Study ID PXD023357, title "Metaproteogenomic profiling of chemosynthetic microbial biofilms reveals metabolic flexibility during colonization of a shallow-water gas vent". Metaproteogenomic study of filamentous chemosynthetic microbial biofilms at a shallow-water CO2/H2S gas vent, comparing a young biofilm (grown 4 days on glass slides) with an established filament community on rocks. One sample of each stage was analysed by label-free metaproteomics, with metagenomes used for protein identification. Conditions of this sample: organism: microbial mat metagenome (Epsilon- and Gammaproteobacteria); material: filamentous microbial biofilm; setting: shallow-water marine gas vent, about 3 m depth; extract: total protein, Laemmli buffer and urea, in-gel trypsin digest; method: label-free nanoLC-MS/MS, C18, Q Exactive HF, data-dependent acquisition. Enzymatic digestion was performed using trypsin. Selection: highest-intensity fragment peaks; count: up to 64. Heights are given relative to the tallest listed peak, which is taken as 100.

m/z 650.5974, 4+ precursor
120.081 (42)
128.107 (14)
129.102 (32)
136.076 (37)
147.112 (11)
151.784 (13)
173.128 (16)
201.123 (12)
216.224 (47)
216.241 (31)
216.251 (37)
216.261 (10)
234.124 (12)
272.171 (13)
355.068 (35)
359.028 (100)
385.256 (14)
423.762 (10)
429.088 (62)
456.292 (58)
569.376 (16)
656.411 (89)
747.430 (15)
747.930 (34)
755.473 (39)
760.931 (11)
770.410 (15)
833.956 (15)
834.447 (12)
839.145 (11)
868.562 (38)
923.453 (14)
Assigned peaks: 272.17 y2 | 385.26 y3 | 456.29 y4 | 569.38 y5 | 656.41 y6 | 755.47 y7 | 868.56 y8 | 201.12 b2 | 770.41 b7 | 173.13 a2 | 120.08 F immonium | 136.08 Y immonium
Sequence: VTLRGENM[Oxidation]YNFFDKLVSIALPR
How sure: 90%
Modified residues: oxidation on M8 | Precursor error: -0.9 ppm | Explained intensity: 42% | Measured neutral mass: 2598.360 Da | Residues the ladder does not order: V1-T2, L3-N7, M8-K14, P21-R22